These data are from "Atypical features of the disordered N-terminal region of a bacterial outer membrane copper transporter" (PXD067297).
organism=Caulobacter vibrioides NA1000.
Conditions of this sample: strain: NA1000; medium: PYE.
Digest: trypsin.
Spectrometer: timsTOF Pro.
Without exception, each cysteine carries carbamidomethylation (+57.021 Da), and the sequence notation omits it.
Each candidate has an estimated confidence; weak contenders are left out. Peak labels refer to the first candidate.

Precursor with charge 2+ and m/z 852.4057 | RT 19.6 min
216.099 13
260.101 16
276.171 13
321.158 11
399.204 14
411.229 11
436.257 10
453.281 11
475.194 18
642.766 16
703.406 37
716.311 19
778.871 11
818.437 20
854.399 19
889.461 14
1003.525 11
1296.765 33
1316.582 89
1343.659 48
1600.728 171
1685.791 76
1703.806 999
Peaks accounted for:
ion	m/z
y6	703.406
y7 +D	818.437
y8 +A	889.461
y9 +N	1003.525
y12 +NPE	1343.659
b3 +MGA	260.101
b5 +TN	475.194
Best match: MGATNPENADEGTIRK - highly likely, 90%
Explained intensity: 10% | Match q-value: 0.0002 | Protein's organism: Caulobacter vibrioides | Residues the ladder does not order: M1-A3, P6-E7, E11-K16